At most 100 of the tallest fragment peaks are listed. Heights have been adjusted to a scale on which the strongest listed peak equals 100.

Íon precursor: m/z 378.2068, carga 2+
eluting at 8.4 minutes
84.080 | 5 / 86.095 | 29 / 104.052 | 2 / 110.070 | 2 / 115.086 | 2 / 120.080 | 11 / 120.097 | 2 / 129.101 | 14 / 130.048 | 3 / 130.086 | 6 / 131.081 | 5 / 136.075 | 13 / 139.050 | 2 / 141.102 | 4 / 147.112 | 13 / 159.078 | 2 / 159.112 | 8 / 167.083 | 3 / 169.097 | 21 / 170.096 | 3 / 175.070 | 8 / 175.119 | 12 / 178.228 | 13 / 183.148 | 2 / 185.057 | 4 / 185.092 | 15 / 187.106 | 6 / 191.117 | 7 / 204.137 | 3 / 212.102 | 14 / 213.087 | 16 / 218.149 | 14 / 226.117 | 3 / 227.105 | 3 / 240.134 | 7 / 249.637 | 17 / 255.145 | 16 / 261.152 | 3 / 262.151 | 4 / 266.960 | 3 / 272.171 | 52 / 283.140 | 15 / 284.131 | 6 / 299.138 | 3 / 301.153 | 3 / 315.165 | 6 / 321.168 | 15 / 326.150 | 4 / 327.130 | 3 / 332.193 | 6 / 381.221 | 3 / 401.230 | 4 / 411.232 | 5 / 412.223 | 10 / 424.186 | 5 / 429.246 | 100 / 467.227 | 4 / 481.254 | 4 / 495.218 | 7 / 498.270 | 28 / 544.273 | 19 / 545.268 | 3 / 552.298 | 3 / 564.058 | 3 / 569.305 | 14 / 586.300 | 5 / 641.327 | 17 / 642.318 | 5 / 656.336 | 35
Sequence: VSAPEPR
Est. probability: 90%
Formula: C32H54N10O11
Theoretical neutral mass: 754.3974 Da
Share of listed intensity explained: 31%
Fragment annotation: 159.112 [a2], 169.097 [b2-18], 175.119 [y1], 187.106 [b2], 240.134 [b3-18], 249.637 [y4^2], 255.145 [y2-17], 272.171 [y2], 498.270 [y4], 569.305 [y5], 656.336 [y6]

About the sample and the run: Sample source (organism): Pyropia haitanensis. The study asks how the intertidal red alga Neoporphyra haitanensis responds at the protein level to desiccation and rehydration cycling. Thalli were air-dried to set relative water contents and then rehydrated. These runs compare fully hydrated thalli with thalli dried to 5% relative water content, using label-free proteomics. Experimental condition: material: thalli; treatment: hydrated (control). The protease here was trypsin. Instrument = Orbitrap Fusion Lumos; fragmentation = HCD.